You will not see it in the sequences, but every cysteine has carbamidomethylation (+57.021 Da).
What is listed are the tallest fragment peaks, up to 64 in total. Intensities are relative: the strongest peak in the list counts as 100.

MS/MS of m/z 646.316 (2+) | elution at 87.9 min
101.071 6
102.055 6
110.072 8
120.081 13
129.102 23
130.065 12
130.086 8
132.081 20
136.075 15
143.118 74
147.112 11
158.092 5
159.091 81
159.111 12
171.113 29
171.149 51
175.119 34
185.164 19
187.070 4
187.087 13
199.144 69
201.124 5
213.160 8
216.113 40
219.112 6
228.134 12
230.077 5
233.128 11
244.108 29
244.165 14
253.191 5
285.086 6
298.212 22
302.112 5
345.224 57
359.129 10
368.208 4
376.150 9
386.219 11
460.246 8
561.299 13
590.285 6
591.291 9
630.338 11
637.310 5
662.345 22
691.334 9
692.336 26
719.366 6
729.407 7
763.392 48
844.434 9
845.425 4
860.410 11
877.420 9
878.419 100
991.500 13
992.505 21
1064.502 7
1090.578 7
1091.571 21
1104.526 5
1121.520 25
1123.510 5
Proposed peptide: GLGWDTTTDGLR 99%
Modified residues: none; Chemical formula: C55H86N16O20; Monoisotopic mass: 1290.6204 Da; Matched intensity: 51%; Bond coverage: 9 of 11; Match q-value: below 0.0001; Precursor neutral mass: 1290.617 Da
Fragment matches: 175.119 (y1), 345.224 (y3), 460.246 (y4), 561.299 (y5), 662.345 (y6), 763.392 (y7), 878.419 (y8), 1064.502 (y9), 1121.520 (y10), 171.113 (b2), 228.134 (b3), 158.092 (y1-17), 860.410 (y8-18), 143.118 (a2), 637.310 (p-18(2+)), 216.113 (internal GW-28), 244.108 (internal GW), 302.112 (internal WD), 159.091 (W immonium)

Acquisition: The material is from Glycine max. The digest was prepared with trypsin. Source instrument: Q Exactive HF.